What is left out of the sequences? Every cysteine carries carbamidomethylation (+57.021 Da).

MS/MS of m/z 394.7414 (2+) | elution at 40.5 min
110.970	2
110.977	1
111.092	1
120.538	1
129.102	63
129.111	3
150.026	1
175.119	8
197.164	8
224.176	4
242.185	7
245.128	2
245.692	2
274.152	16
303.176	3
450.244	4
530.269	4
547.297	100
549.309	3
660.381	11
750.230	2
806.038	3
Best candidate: KLPFQR [99%]
Precursor mass error: -2.8 ppm | Matched intensity: 65% | Bonds covered: 5 of 5 | Neutral mass: 787.468 Da
Annotated peaks:
ion	m/z
R immonium	129.111
y1	175.119
b2-H2O	224.176
b2	242.185
int. PF	245.128
y4 2+	274.152
y2	303.176
y3	450.244
y4-NH3	530.269
y4	547.297
y5	660.381

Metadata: The biological source of the sample is Homo sapiens. Enzyme used for proteolysis: trypsin. Fragmentation technique: HCD.